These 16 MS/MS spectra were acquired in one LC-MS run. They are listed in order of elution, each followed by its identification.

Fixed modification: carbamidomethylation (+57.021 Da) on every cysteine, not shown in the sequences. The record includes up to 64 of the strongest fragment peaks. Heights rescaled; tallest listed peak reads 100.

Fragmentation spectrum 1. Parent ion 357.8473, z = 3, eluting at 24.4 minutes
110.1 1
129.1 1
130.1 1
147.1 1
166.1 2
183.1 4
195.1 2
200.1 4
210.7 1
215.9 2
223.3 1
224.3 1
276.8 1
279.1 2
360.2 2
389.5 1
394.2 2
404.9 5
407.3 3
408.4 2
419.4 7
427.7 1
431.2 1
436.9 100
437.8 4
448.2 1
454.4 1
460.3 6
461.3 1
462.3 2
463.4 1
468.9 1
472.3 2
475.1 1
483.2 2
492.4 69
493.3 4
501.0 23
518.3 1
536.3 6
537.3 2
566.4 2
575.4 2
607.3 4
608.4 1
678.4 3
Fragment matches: 407.3: y3 +M(+15.99)LK; 607.3: y5 +AE; 678.4: y6 +A; 436.9: y8(2+) +GH; 501.0: y9(2+) +Q; 200.1: b2 +AQ; 183.1: b2-NH3; 608.4: y5 isotope
Leading candidate: AQGHAAEM(+15.99)LK (confidence 99%)
Error: +2.0 ppm
Backbone bonds with an ion: 5 of 9

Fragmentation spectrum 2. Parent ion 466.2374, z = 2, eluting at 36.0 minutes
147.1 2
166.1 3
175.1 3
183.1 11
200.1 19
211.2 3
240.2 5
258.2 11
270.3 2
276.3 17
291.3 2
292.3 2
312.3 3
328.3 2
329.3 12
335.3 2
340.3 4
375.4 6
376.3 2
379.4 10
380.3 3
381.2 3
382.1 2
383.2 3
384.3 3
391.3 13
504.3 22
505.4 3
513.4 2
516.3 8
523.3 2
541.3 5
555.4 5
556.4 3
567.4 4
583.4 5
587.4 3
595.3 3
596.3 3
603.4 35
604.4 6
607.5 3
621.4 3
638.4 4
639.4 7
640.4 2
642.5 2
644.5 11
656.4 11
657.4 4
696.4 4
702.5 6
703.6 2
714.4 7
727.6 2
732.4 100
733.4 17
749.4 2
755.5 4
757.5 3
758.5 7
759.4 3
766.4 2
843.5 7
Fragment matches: 147.1: y1 +K; 276.3: y2 +E; 391.3: y3 +D; 504.3: y4 +I; 603.4: y5 +V; 732.4: y6 +E; 200.1: b2 +AQ; 329.3: b3 +E; 541.3: b5 +VI; 656.4: b6 +D; 258.2: y2-H2O; 714.4: y6-H2O; 843.5: y7-NH3; 183.1: b2-NH3; 312.3: b3-NH3; 523.3: b5-H2O; 638.4: b6-H2O; 639.4: b6-NH3; 513.4: a5; 505.4: y4 isotope; 604.4: y5 isotope; 640.4: b6-NH3 isotope; 657.4: b6 isotope; 733.4: y6 isotope
Leading candidate: AQEVIDEK (confidence 90%)
Error: -6.0 ppm
Backbone bonds with an ion: 6 of 7

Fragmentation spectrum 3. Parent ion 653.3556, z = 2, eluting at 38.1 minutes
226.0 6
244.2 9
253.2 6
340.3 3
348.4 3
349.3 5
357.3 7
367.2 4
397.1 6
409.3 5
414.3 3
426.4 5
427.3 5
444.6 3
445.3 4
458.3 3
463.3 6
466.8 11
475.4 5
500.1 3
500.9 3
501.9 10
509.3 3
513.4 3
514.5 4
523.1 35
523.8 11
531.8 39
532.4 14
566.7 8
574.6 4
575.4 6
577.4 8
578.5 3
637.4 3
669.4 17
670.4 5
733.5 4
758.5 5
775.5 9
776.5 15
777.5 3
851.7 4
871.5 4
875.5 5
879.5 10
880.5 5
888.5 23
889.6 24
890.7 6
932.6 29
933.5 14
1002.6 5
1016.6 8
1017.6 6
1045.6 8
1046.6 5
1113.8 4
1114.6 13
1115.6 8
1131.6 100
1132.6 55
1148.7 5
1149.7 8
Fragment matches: 427.3: y3 +HDR; 637.4: y5 +PL; 475.4: y8(2+) +GVR; 531.8: y9(2+) +I; 244.2: b2 +NE; 357.3: b3 +I; 414.3: b4 +G; 513.4: b5 +V; 669.4: b6 +R; 879.5: b8 +PL; 1016.6: b9 +H; 1131.6: b10 +D; 409.3: y3-H2O; 775.5: y6-H2O; 776.5: y6-NH3; 875.5: y7-NH3; 932.6: y8-NH3; 1045.6: y9-NH3; 523.1: y9-H2O(2+); 340.3: b3-NH3; 1114.6: b10-NH3; 670.4: b6 isotope; 777.5: y6-NH3 isotope; 880.5: b8 isotope; 933.5: y8-NH3 isotope; 1017.6: b9 isotope; 1046.6: y9-NH3 isotope; 1115.6: b10-NH3 isotope; 1132.6: b10 isotope
Leading candidate: NEIGVRPLHDR (confidence 99%)
Error: +1.3 ppm
Backbone bonds with an ion: 8 of 10

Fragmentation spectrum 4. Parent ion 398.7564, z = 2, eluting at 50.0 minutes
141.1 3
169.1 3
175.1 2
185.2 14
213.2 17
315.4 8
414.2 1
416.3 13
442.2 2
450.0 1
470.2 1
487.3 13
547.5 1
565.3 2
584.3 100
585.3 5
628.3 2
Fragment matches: 175.1: y1 +R; 416.3: y3 +QI; 487.3: y4 +A; 584.3: y5 +P; 213.2: b2 +VI; 185.2: a2; 585.3: y5 isotope
Leading candidate: VIPAQIR (confidence 99%)
Error: +2.0 ppm
Backbone bonds with an ion: 4 of 6

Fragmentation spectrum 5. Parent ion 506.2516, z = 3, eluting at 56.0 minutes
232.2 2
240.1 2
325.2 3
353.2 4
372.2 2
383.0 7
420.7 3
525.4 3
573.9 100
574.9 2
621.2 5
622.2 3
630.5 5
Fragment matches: 573.9: y10(2+); 630.5: y11(2+) +I; 420.7: y11(3+); 353.2: b3-H2O
Leading candidate: EQIPGEQYKPGDR (confidence 90%)
Error: +0.8 ppm
Backbone bonds with an ion: 2 of 12

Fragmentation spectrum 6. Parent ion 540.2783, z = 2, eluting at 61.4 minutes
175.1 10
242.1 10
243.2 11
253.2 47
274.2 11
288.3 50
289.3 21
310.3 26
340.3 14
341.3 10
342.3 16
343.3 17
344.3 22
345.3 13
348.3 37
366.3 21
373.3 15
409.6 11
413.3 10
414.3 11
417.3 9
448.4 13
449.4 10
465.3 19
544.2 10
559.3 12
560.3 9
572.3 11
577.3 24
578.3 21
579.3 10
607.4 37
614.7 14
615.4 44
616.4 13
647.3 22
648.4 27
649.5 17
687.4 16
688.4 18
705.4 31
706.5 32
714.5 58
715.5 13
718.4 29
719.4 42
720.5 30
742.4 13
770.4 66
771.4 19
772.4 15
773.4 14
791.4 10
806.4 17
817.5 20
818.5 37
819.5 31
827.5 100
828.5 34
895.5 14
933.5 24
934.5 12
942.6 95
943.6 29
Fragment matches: 310.3: y2 +YK; 544.2: y4 +AY; 615.4: y5 +A; 714.5: y6 +V; 827.5: y7 +L; 414.3: y7(2+); 942.6: y8 +D; 253.2: b2 +HD; 366.3: b3 +L; 465.3: b4 +V; 607.4: b6 +AA; 770.4: b7 +Y; 933.5: b8 +Y; 348.3: b3-H2O; 616.4: y5 isotope; 715.5: y6 isotope; 771.4: b7 isotope; 828.5: y7 isotope; 934.5: b8 isotope; 943.6: y8 isotope
Leading candidate: HDLVAAYYK (confidence 99%)
Error: -2.5 ppm
Backbone bonds with an ion: 8 of 8

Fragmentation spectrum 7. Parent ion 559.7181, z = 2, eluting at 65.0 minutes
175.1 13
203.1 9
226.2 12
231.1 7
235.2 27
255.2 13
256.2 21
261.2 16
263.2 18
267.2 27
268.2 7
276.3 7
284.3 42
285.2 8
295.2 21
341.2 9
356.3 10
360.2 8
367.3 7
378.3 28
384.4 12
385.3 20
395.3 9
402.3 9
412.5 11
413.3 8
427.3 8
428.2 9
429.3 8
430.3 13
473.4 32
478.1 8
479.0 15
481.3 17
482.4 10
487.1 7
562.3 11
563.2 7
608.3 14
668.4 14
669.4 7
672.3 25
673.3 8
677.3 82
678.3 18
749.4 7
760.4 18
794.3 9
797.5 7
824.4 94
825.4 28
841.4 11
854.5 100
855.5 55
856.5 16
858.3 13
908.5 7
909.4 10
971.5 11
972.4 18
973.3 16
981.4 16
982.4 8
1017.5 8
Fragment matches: 261.2: y2 +NK; 562.3: y4 +DW; 677.3: y5 +D; 824.4: y6 +M(+15.99); 971.5: y7 +F; 295.2: b2 +M(+15.99)F; 672.3: b5 +M(+15.99)DD; 858.3: b6 +W; 972.4: b7 +N; 430.3: y3-NH3; 267.2: a2; 673.3: b5 isotope; 678.3: y5 isotope; 825.4: y6 isotope
Leading candidate: M(+15.99)FM(+15.99)DDWNK (confidence 99%)
Error: +0.7 ppm
Backbone bonds with an ion: 7 of 7

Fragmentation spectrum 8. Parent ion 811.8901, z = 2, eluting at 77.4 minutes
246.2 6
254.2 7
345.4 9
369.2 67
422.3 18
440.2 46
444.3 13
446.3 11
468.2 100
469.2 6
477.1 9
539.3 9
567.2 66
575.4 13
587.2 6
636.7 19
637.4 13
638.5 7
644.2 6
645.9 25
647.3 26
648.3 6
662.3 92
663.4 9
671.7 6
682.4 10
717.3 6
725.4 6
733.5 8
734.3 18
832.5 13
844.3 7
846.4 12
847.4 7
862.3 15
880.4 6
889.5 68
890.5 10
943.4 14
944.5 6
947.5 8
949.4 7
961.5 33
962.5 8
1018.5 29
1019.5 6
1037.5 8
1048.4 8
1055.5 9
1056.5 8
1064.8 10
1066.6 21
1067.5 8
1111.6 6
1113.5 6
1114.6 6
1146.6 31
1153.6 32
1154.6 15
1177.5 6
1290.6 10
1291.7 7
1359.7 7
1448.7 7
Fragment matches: 246.2: y2 +AR; 345.4: y3 +V; 446.3: y4 +T; 575.4: y5 +E; 662.3: y6 +S; 832.5: y8 +AV; 889.5: y9 +G; 1018.5: y10 +E; 1146.6: y11 +Q; 647.3: y12(2+) +M(+15.99); 477.1: b4; 734.3: b6 +QE; 862.3: b8 +GA; 961.5: b9 +V; 1048.4: b10 +S; 1177.5: b11 +E; 1448.7: b14 +TVA; 587.2: b5-H2O; 717.3: b6-NH3; 844.3: b8-H2O; 943.4: b9-H2O; 1359.7: b13-H2O; 663.4: y6 isotope; 890.5: y9 isotope; 962.5: b9 isotope; 1019.5: y10 isotope
Leading candidate: DTLM(+15.99)QEGAVSETVAR (confidence 99%)
Error: +2.4 ppm
Backbone bonds with an ion: 12 of 14

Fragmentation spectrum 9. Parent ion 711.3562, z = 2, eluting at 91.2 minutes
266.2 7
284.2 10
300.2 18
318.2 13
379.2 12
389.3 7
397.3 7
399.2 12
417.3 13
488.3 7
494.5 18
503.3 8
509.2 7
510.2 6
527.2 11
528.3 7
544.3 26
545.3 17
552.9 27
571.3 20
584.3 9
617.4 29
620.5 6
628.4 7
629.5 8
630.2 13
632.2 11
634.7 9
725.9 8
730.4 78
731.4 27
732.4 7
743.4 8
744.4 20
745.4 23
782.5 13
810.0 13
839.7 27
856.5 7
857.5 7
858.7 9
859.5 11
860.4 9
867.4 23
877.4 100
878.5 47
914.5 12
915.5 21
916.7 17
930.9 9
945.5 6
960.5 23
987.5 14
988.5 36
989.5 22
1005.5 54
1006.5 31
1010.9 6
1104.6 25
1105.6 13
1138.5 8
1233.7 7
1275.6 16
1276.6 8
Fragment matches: 284.2: y2 +HK; 397.3: y3 +I; 544.3: y4 +F; 730.4: y6 +GE; 877.4: y7 +F; 1005.5: y8 +Q; 503.3: y8(2+); 1104.6: y9 +V; 552.9: y9(2+); 1233.7: y10 +E; 617.4: y10(2+); 318.2: b3 +STE; 417.3: b4 +V; 545.3: b5 +Q; 1138.5: b10; 1275.6: b11 +H; 266.2: y2-H2O; 379.2: y3-H2O; 859.5: y7-H2O; 987.5: y8-H2O; 988.5: y8-NH3; 300.2: b3-H2O; 399.2: b4-H2O; 527.2: b5-H2O; 389.3: a4; 989.5: y8-NH3 isotope; 1006.5: y8 isotope; 1105.6: y9 isotope; 1276.6: b11 isotope
Leading candidate: STEVQFGEFIHK (confidence 99%)
Error: -0.6 ppm
Backbone bonds with an ion: 9 of 11

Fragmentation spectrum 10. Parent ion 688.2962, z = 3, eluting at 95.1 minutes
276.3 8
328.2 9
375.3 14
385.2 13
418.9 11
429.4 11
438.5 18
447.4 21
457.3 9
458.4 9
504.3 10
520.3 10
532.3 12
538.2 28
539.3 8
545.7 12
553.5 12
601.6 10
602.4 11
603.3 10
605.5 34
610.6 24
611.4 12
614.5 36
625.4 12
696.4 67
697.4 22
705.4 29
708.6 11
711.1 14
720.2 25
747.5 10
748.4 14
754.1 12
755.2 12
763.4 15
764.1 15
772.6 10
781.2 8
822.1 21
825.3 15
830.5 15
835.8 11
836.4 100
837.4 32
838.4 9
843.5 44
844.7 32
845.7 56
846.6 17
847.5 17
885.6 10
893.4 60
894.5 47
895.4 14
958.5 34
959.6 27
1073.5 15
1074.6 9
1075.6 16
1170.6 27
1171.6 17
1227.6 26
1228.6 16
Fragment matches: 375.3: y3 +VEK; 625.4: y5 +SY; 696.4: y6 +A; 843.5: y7 +F; 958.5: y8 +D; 1073.5: y9 +D; 1170.6: y10 +P; 1227.6: y11 +G; 614.5: y11(2+); 708.6: y13(2+) +GM; 772.6: y14(2+) +Q; 520.3: b4; 705.4: b6 +QG; 836.4: b7 +M; 418.9: b7(2+); 893.4: b8 +G; 447.4: b8(2+); 553.5: b10(2+) +PD; 720.2: b13(2+) +DFA; 605.5: y11-H2O(2+); 885.6: b16-H2O(2+); 276.3: y2 or a2; 763.4: b14(2+) or y14-H2O(2+); 697.4: y6 isotope; 837.4: b7 isotope; 1074.6: y9 isotope; 1171.6: y10 isotope; 1228.6: y11 isotope
Leading candidate: RM(+15.99)SEQGMGPDDFASYVEK (confidence 85%) / none of these (confidence 15%)
Error: -5.0 ppm
Backbone bonds with an ion: 11 of 17

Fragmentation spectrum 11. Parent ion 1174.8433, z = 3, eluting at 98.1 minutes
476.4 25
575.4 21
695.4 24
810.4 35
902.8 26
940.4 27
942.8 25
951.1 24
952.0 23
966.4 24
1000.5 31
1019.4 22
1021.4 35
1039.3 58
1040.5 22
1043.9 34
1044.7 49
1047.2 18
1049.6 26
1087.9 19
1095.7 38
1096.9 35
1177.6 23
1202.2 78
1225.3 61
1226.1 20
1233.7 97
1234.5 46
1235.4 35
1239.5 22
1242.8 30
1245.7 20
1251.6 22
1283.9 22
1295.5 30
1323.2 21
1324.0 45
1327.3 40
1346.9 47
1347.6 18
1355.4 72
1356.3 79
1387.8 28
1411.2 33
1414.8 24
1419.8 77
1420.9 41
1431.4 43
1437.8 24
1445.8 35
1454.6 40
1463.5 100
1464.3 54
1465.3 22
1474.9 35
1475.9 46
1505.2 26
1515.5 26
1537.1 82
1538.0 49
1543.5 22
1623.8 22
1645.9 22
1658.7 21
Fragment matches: 476.4: y4; 575.4: y5 +V; 966.4: y8 +EM(+15.99)D; 1242.8: y10 +EM(+15.99); 1356.3: y11 +N; 951.1: y16(2+); 1000.5: y17(2+) +V; 1043.9: y18(2+) +S; 1233.7: y22(2+); 1355.4: y25(2+) +GSV; 1419.8: y26(2+) +E; 1463.5: y27(2+) +S; 1537.1: y28(2+) +F; 1474.9: b27(2+); 940.4: b9-H2O; 1251.6: b12-NH3; 1347.6: b13-H2O
Leading candidate: YGTEFSEGSVNPPASVKDDEGNEM(+15.99)EM(+15.99)DVIESK (confidence 90%)
Error: +3.0 ppm
Backbone bonds with an ion: 13 of 31

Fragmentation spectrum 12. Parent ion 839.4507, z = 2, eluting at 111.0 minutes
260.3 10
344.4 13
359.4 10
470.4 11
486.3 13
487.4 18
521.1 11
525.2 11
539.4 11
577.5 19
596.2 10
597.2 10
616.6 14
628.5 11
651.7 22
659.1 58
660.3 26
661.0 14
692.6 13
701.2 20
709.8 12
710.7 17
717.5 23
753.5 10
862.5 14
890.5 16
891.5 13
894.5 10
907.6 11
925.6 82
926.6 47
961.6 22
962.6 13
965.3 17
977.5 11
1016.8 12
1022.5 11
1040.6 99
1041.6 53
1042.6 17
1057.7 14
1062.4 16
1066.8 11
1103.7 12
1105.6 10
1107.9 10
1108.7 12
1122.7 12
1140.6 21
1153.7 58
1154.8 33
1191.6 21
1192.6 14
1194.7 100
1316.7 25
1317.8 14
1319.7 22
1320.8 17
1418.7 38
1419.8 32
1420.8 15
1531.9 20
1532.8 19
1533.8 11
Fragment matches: 260.3: y2 +LK; 359.4: y3 +V; 487.4: y4 +Q; 616.6: y5 +E; 717.5: y6 +T; 925.6: y8 +HA; 1040.6: y9 +D; 521.1: y9(2+); 1153.7: y10 +L; 577.5: y10(2+); 1316.7: y11 +Y; 659.1: y11(2+); 525.2: b4; 753.5: b6 +LD; 890.5: b7 +H; 961.6: b8 +A; 1191.6: b10 +TE; 1319.7: b11 +Q; 1418.7: b12 +V; 1531.9: b13 +L; 470.4: y4-NH3; 862.5: a7; 926.6: y8 isotope; 962.6: b8 isotope; 1041.6: y9 isotope; 1154.8: y10 isotope; 1192.6: b10 isotope; 1317.8: y11 isotope; 1320.8: b11 isotope; 1419.8: b12 isotope; 1532.8: b13 isotope
Leading candidate: LTFYLDHATEQVLK (confidence 99%)
Error: +5.6 ppm
Backbone bonds with an ion: 11 of 13

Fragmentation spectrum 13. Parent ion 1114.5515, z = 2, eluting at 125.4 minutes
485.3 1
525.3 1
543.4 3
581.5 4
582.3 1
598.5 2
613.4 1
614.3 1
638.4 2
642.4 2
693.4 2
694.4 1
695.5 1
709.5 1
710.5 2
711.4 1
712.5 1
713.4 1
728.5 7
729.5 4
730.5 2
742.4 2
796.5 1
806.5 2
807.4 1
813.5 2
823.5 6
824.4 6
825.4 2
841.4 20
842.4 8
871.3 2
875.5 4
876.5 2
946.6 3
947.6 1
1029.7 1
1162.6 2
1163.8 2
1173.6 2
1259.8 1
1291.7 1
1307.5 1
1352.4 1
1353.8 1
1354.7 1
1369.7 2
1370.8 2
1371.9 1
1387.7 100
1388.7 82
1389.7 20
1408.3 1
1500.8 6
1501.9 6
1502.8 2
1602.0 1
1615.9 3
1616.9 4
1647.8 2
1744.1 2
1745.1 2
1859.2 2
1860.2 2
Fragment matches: 581.5: y5; 875.5: y7 +FF; 946.6: y8 +A; 1387.7: y12; 1615.9: y14 +DI; 841.4: b8; 1647.8: b15; 823.5: b8-H2O; 824.4: b8-NH3; 813.5: a8; 582.3: y5 isotope; 825.4: b8-NH3 isotope; 842.4: b8 isotope; 876.5: y7 isotope; 947.6: y8 isotope; 1388.7: y12 isotope
Leading candidate: AQVADQDIPQDTAFFSALYK (confidence 99%)
Error: +3.9 ppm
Backbone bonds with an ion: 5 of 19

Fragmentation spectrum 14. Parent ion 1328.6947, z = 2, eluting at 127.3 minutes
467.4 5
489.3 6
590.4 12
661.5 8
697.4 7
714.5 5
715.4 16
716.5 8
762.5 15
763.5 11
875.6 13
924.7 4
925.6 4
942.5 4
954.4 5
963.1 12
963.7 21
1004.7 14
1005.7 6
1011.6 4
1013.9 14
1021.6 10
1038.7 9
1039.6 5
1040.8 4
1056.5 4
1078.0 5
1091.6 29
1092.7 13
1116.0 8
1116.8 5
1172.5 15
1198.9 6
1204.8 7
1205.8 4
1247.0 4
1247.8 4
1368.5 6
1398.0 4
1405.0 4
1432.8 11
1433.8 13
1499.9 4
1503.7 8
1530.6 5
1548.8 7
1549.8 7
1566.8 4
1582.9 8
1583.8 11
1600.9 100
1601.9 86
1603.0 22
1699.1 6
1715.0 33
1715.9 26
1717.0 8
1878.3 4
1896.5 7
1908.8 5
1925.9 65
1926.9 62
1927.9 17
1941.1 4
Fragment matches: 489.3: y5; 590.4: y6 +T; 661.5: y7 +A; 762.5: y8 +T; 875.6: y9 +L; 1004.7: y10 +E; 1091.6: y11 +S; 1204.8: y12 +L; 1432.8: y14 +NN; 1503.7: y15 +A; 1600.9: y16 +P; 1715.0: y17 +N; 963.1: y19(2+) +PL; 1013.9: y20(2+) +T; 1172.5: y23(2+) +LGF; 942.5: b9; 1582.9: y16-H2O; 1583.8: y16-NH3; 467.4: b5-NH3; 714.5: b7-H2O; 715.4: b7-NH3; 924.7: b9-H2O; 925.6: b9-NH3; 1038.7: b10-H2O; 1548.8: b15-NH3; 716.5: b7-NH3 isotope; 1005.7: y10 isotope; 1092.7: y11 isotope; 1205.8: y12 isotope; 1549.8: b15-NH3 isotope; 1601.9: y16 isotope; 1715.9: y17 isotope
Leading candidate: QNALGFTPLNPANNLSELTATAATAR (confidence 99%)
Error: +5.0 ppm
Backbone bonds with an ion: 15 of 25

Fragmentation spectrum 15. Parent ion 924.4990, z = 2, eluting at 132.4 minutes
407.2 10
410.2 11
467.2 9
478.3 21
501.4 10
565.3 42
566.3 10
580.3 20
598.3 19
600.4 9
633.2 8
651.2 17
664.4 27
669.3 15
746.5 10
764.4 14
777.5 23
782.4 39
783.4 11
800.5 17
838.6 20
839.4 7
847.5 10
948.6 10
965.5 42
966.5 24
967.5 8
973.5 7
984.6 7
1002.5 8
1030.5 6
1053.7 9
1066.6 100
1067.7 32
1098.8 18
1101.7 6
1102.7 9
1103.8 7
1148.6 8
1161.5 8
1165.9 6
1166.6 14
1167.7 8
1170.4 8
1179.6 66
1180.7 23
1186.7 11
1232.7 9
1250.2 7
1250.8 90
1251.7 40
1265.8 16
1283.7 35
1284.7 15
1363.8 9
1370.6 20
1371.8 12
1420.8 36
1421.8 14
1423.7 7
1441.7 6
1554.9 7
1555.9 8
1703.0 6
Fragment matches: 407.2: y3 +IM(+15.99)K; 478.3: y4 +A; 565.3: y5 +S; 664.4: y6 +V; 777.5: y7 +I; 965.5: y9 +TS; 1066.6: y10 +T; 1179.6: y11 +L; 1250.8: y12 +A; 1363.8: y13 +I; 1420.8: y14 +G; 746.5: y15(2+) +A; 838.6: y17(2+) +PS; 598.3: b7; 669.3: b8 +A; 782.4: b9 +L; 984.6: b11 +TT; 1283.7: b14 +SIV; 1370.6: b15 +S; 1441.7: b16 +A; 1554.9: b17 +I; 847.5: y8-NH3; 1161.5: y11-H2O; 1232.7: y12-H2O; 410.2: b5-H2O; 467.2: b6-H2O; 580.3: b7-H2O; 651.2: b8-H2O; 764.4: b9-H2O; 1166.6: b13-H2O; 1265.8: b14-H2O; 1423.7: b16-H2O; 566.3: y5 isotope; 783.4: b9 isotope; 1067.7: y10 isotope; 1167.7: b13-H2O isotope; 1180.7: y11 isotope; 1251.7: y12 isotope; 1284.7: b14 isotope; 1371.8: b15 isotope; 1421.8: y14 isotope; 1555.9: b17 isotope
Leading candidate: DGPSAGIALTTSIVSAIM(+15.99)K (confidence 99%)
Error: +6.7 ppm
Backbone bonds with an ion: 15 of 18

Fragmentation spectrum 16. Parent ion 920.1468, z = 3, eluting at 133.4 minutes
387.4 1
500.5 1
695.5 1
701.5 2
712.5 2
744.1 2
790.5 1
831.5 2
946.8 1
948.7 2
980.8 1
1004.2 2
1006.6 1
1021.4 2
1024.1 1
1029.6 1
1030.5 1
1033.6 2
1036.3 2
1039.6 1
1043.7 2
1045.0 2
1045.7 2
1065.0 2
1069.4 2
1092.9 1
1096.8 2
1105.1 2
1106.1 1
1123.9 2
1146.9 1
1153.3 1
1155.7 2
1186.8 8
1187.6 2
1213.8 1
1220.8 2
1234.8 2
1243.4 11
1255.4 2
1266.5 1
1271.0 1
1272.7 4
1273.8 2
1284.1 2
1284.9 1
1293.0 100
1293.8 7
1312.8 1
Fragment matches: 744.1: y14(2+); 1045.7: b10; 1272.7: b12 +QV; 1186.8: b23(2+); 1243.4: b24(2+) +L; 1293.0: b25(2+) +V; 1273.8: b12 isotope
Leading candidate: NNANNAISFVQVSEGGLNEVSNILVR (confidence 90%)
Error: +5.1 ppm
Backbone bonds with an ion: 5 of 25

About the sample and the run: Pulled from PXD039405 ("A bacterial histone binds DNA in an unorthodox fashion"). The sample: organism: Bdellovibrio bacteriovorus; material: cells; extract: sucrose gradient top fraction (soluble cytosolic proteins); method: LTQ Orbitrap Velos, CID, 120 min stepped gradient. Digestion protease: trypsin. Peptides were fragmented with CID. Fragment masses are of low resolution, good to about 0.5 m/z.